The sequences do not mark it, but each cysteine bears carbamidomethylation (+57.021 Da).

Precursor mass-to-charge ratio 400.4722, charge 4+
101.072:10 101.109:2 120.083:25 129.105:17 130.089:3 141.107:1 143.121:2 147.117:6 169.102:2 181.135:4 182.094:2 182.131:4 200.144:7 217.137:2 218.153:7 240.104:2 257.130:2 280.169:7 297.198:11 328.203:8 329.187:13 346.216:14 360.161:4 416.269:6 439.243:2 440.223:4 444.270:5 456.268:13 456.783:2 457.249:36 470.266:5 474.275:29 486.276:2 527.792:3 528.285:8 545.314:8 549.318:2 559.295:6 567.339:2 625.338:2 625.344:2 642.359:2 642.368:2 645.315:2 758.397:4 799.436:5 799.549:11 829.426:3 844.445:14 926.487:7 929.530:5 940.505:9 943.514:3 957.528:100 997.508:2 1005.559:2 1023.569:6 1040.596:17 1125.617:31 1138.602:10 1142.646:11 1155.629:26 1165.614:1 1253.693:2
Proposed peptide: KAPFDERLPAQQAK (confident)
Molecular formula: C71H115N21O21
Calculated monoisotopic mass: 1597.8576 Da
Intensity explained: 84%
Neutral mass: 1597.860 Da
Order not fixed by the main ion series: K1-A2, E6-R7
Identified fragments:
101.072 10 immonium Q
101.109 2 a1
120.083 25 immonium F
129.105 17 y1-H2O
130.089 3 y1-NH3
141.107 1 ?
143.121 2 ?
147.117 6 y1
169.102 2 ?
181.135 4 ?
182.094 2 ?
182.131 4 b2-H2O
200.144 7 b2
217.137 2 ?
218.153 7 y2
240.104 2 ?
257.130 2 QQ internal
280.169 7 b3-NH3
297.198 11 b3
328.203 8 y3-H2O
329.187 13 y3-NH3
346.216 14 y3
360.161 4 PFD internal
416.269 6 a4
439.243 2 ?
440.223 4 ?
444.270 5 b4
456.268 13 ?
456.783 2 ?
457.249 36 y4-NH3
470.266 5 b8-H2O++
474.275 29 y4
486.276 2 ?
527.792 3 b9++
528.285 8 y5-NH3
545.314 8 y5
549.318 2 ?
559.295 6 b5
567.339 2 ?
625.338 2 y6-NH3
625.344 2 ?
642.359 2 y6
642.368 2 ?
645.315 2 ?
758.397 4 PFDERL internal
799.436 5 ?
799.549 11 ?
829.426 3 ?
844.445 14 b7
926.487 7 ?
929.530 5 a8
940.505 9 b8-NH3
943.514 3 ?
957.528 100 b8
997.508 2 ?
1005.559 2 ?
1023.569 6 y9-NH3
1040.596 17 y9
1125.617 31 b10
1138.602 10 y10-NH3
1142.646 11 ?
1155.629 26 y10
1165.614 1 ?
1253.693 2 b11

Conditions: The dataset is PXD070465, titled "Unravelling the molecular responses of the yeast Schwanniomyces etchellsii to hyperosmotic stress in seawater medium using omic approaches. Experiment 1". Peptides were produced with trypsin as the protease. MS/MS acquired on TripleTOF 6600+.